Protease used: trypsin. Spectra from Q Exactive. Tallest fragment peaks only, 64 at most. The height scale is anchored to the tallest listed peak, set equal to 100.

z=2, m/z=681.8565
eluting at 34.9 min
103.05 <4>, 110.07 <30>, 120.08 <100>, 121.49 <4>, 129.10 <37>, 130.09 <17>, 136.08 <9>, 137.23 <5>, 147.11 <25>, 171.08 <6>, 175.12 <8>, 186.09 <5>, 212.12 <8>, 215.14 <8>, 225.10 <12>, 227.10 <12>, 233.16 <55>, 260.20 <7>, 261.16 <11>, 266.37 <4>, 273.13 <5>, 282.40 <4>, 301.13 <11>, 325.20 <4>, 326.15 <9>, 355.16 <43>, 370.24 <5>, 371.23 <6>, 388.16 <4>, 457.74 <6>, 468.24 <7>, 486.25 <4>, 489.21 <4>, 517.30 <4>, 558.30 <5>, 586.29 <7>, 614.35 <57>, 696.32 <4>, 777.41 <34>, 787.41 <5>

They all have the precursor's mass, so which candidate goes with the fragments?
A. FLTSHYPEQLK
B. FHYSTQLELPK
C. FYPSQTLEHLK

FLTSHYPEQLK, listed as A. Matched b and y ion counts: 6 for A, 1 for B and 2 for C.

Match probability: 99%
Explained peaks:
immonium F	120.08
y5	614.35
a2	233.16
internal PEQ	355.16
y1-H2O	129.10
y6	777.41
immonium H	110.07
y1	147.11
y1-NH3	130.09
internal PE	227.10
internal SH	225.10
internal HY	301.13
b2	261.16
internal TSH	326.15
immonium Y	136.08
internal LT	215.14
y2	260.20
internal PEQL	468.24
y3-NH3	371.23
y7++	457.74
y3-H2O	370.24
internal TSHY	489.21
internal SHY	388.16